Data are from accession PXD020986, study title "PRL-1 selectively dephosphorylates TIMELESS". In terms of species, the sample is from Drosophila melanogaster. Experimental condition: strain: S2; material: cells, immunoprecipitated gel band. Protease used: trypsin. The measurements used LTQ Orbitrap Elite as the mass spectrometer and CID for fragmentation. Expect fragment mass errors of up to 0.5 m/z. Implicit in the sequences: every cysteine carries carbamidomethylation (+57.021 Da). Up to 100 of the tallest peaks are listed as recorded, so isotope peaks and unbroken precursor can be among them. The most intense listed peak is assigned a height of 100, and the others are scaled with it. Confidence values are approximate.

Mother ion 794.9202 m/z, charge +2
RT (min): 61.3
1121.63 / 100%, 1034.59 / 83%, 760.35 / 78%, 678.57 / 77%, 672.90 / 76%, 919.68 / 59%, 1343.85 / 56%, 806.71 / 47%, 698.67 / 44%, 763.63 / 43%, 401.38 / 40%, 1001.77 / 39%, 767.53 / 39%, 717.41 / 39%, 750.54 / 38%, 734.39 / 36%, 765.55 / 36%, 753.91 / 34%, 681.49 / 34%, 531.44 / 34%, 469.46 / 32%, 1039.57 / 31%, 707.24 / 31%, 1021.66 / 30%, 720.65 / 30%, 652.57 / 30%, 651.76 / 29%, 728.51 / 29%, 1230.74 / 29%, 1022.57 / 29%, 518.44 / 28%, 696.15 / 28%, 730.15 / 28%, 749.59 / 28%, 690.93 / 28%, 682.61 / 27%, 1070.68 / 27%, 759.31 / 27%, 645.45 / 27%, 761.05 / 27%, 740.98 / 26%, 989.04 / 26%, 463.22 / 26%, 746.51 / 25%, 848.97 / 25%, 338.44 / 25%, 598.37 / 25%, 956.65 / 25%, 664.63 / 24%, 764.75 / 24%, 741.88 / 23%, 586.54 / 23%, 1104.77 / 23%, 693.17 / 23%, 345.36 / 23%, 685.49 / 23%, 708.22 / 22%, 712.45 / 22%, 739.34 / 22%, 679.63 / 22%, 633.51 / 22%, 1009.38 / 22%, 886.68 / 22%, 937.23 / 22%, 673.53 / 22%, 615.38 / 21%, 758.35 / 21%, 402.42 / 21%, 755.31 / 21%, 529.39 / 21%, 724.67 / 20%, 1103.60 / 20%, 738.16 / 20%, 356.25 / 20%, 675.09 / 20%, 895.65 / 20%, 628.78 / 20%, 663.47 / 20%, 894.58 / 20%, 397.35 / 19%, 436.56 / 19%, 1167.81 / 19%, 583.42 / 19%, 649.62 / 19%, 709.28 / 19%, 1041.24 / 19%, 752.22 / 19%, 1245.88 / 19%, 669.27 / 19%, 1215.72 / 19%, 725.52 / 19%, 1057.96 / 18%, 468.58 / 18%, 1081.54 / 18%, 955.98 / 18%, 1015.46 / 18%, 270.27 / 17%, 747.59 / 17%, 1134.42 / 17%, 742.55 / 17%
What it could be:
* LLQLSDLQM[Oxidation]ADVAR (high)
Formula: C67H117N19O23S; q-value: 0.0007; Taxon: Drosophila melanogaster; Observed mass: 1587.826 Da; Residues the ladder does not order: L1-L4, A10-D11, A13-R14
Explained peaks:
m/z 1121.63: y10
m/z 1034.59: y9
m/z 678.57: y6
m/z 919.68: y8
m/z 1343.85: b12
m/z 806.71: y7
m/z 765.55: b7-H2O
m/z 531.44: y5
m/z 652.57: b6-H2O
m/z 338.44: b3-NH3
m/z 345.36: y3
m/z 679.63: y6 isotope
m/z 468.58: b4